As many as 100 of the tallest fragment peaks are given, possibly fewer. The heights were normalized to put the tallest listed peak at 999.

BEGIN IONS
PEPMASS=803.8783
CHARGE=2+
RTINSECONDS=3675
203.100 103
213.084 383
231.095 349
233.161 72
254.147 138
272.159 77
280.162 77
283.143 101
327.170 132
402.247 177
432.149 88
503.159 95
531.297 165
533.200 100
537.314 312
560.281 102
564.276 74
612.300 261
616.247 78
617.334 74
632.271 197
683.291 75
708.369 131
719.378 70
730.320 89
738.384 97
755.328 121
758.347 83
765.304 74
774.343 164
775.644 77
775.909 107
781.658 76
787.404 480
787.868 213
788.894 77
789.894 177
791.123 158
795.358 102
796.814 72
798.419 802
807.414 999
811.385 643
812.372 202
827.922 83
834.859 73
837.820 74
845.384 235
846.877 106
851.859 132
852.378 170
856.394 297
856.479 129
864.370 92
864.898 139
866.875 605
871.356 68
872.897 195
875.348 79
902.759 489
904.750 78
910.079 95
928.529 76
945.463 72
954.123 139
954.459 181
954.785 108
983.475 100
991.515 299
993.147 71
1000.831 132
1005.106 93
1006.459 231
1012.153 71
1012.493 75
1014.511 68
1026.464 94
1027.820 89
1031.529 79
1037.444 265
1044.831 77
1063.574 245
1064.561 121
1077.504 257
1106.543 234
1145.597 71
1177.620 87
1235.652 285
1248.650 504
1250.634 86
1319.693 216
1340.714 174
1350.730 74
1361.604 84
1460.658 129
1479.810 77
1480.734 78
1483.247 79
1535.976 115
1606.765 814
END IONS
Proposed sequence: EDEELPYDLENLK (fairly high, 90%)
Mods: none
Formula: C70H107N15O28
Calculated mass: 1605.7410 Da
Error: +0.7 ppm
Bonds covered: 4 of 12
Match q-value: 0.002
Neutral mass: 1605.742 Da
Annotated peaks:
991.515  y8
617.334  y10(2+)
503.159  b4
616.247  b5
1460.658  b12
795.358  precursor-NH3(2+)
1606.765  precursor

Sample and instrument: The sample was obtained from Cuniculiplasma divulgatum. Sample details: strain: S5 (JCM 30642T); material: cells; medium: modified DSMZ medium 88. Digest: trypsin.